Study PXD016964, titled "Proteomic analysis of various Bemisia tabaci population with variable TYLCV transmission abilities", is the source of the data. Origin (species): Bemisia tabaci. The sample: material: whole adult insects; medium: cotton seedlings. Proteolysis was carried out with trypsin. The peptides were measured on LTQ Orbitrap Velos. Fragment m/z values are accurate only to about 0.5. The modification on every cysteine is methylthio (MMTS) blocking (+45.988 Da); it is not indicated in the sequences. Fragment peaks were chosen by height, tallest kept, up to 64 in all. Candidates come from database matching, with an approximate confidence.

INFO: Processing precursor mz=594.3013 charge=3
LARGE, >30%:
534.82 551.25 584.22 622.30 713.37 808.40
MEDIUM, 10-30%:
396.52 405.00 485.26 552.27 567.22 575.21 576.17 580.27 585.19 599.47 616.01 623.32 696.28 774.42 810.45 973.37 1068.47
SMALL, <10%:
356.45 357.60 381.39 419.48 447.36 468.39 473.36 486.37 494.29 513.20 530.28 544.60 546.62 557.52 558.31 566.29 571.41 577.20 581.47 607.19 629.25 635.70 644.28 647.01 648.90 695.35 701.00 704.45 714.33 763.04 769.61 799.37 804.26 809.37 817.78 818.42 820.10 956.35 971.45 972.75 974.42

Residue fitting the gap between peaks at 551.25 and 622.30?
A difference of 71.05 is observed; it matches alanine (A), residue mass 71.04.

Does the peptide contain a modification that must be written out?
Negative.

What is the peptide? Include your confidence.
AANVEVEPYWAGLFSK
How sure: 0.99

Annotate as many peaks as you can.
381.39 → y3
494.29 → y4
551.25 → y5
622.30 → y6
808.40 → y7
971.45 → y8
1068.47 → y9
534.82 → y9++
599.47 → y10++
648.90 → y11++
763.04 → y13++
820.10 → y14++
485.26 → b5
584.22 → b6
810.45 → b8
973.37 → b9
580.27 → b10++
616.01 → b11++
644.28 → b12++
701.00 → b13++
774.42 → b14++
566.29 → b6-H2O
567.22 → b6-NH3
695.35 → b7-H2O
696.28 → b7-NH3
713.37 → b7 or y12++
552.27 → y5 M+1
585.19 → b6 M+1
623.32 → y6 M+1
809.37 → y7 M+1
974.42 → b9 M+1

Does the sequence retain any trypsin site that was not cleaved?
None.

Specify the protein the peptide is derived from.
Large ribosomal subunit protein P1 (BEMITA_LOCUS6586, A0A9P0C8H0), residues 35 to 50.

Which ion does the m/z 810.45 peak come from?
Assignment for m/z 810.45: b8, i.e. the first 8 residues (AANVEVEP), charge 1+.